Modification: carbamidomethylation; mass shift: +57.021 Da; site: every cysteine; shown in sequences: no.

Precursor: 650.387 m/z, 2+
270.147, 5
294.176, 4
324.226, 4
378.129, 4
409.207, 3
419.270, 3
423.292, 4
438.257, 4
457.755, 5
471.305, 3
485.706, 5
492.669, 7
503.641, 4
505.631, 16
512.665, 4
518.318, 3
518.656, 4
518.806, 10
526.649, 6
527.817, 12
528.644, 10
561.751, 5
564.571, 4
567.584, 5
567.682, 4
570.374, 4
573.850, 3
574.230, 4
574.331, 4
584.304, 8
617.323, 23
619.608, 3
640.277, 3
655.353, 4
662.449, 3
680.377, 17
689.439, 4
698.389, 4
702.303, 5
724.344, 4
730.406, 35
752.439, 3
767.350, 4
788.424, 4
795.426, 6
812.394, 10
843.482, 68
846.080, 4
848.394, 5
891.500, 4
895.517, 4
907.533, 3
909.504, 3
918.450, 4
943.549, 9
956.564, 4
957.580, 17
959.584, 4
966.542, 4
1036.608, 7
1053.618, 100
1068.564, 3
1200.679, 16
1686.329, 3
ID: VFPILINENLK
P(correct): 99%
Bond coverage: 6 of 10 | Observed mass: 1298.759 Da | Order not fixed by the main ion series: N7-K11
Identified fragments: y5 = 617.323, y6 = 730.406, y7 = 843.482, y8 = 956.564, y9 = 1053.618, y10 = 1200.679, b5 = 570.374, y9-NH3 = 1036.608, y9-H2O++ = 518.318, y9-NH3++ = 518.806, b8-NH3 = 909.504, internal PIL = 324.226

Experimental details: Digestion: trypsin. The instrument in this experiment was timsTOF Pro.